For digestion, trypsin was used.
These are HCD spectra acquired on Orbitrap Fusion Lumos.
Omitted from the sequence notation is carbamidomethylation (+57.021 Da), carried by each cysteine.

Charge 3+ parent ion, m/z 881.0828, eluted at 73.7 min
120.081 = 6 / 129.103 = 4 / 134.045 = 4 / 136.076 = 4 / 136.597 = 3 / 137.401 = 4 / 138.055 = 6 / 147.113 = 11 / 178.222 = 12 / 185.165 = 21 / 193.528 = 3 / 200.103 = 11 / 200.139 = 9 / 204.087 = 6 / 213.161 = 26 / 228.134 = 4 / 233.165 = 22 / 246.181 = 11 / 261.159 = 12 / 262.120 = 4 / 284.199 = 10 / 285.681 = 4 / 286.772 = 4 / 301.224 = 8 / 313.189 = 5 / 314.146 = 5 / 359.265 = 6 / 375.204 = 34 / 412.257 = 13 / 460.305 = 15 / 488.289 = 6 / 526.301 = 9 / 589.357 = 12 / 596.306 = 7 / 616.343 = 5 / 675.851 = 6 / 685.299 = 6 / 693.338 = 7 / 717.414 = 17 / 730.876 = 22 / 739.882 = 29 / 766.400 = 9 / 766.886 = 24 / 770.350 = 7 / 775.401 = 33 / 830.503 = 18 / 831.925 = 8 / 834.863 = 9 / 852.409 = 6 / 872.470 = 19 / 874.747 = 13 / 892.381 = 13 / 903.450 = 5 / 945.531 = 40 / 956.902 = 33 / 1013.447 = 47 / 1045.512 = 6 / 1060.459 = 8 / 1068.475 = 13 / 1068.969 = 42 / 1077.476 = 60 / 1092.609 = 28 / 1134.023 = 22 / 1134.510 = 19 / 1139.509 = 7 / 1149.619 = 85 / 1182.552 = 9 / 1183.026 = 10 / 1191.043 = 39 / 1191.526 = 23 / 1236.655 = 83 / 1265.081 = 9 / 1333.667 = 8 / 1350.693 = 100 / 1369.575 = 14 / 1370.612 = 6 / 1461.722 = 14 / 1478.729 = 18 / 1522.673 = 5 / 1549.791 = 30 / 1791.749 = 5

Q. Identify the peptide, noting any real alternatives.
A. IFNIQLEDEGIYECEAENNRGK (firm, 99%)

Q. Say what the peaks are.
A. 147.113: y1, 1077.476: y9, 1369.575: y11, 685.299: y11++, 770.350: y13++, 834.863: y14++, 892.381: y15++, 956.902: y16++, 1013.447: y17++, 1134.023: y19++, 1191.043: y20++, 261.159: b2, 375.204: b3, 488.289: b4, 616.343: b5, 129.103: y1-H2O, 1060.459: y9-NH3, 1522.673: y13-NH3, 1068.475: y18-H2O++, 1068.969: y18-NH3++, 233.165: a2, 120.081: imm(F), 136.076: imm(Y)